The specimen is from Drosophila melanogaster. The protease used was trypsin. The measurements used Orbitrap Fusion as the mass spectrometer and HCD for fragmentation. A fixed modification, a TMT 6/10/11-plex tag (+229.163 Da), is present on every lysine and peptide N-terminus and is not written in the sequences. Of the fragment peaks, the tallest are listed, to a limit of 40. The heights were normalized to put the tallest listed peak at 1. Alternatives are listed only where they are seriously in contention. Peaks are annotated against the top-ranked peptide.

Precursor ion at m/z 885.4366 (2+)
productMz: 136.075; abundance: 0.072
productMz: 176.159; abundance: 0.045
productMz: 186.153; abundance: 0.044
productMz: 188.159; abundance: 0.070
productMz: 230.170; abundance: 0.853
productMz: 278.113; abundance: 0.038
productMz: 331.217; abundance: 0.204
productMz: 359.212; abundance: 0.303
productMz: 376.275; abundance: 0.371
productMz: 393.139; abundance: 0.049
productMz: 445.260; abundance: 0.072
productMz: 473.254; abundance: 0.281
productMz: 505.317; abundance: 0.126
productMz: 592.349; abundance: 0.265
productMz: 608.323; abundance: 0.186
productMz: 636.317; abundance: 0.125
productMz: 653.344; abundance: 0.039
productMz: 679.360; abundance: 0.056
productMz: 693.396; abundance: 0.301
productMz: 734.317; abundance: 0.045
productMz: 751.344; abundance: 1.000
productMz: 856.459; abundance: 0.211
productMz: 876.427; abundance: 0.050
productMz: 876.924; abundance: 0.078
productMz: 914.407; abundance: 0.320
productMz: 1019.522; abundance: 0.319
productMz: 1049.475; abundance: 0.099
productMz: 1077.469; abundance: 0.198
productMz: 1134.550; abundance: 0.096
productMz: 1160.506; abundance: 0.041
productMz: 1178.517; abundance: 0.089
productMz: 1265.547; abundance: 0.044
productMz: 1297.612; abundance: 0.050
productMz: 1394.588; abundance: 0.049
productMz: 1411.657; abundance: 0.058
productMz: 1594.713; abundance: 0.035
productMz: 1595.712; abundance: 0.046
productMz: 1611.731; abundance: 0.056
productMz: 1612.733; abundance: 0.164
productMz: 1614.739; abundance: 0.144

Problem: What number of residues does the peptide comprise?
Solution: 10 residues in total.

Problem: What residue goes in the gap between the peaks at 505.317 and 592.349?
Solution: It works out to 87.032, which fits serine (S) (residue mass 87.032).

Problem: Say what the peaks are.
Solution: 376.275 = y(1) +K; 505.317 = y(2) +E; 592.349 = y(3) +S; 693.396 = y(4) +T; 856.459 = y(5) +Y; 1019.522 = y(6) +Y; 1134.550 = y(7) +D; 1297.612 = y(8) +Y; 1411.657 = y(9) +N; 359.212 = b(1) +E; 473.254 = b(2) +N; 636.317 = b(3) +Y; 751.344 = b(4) +D; 914.407 = b(5) +Y; 1077.469 = b(6) +Y; 1178.517 = b(7) +T; 1265.547 = b(8) +S; 1394.588 = b(9) +E; 734.317 = b(4)-NH3; 1160.506 = b(7)-H2O; 331.217 = a(1); 445.260 = a(2); 608.323 = a(3); 1049.475 = a(6); 876.427 = precursor-H2O++; 876.924 = precursor-NH3++; 278.113 = NY internal; 393.139 = NYD internal; 136.075 = imm Y; 230.170 = intact tag

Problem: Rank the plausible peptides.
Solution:
#1 ENYDYYTSEK	high

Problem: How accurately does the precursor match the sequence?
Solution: Calculated m/z: 885.4353; error: +1.4 ppm.

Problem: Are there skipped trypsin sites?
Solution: No missed sites.

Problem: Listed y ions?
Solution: y1, y2, y3, y4, y5, y6, y7, y8 and y9.

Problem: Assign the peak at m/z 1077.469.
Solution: The ion b(6) gives the peak at m/z 1077.469; it corresponds to the first 6 residues (ENYDYY), charge 1+.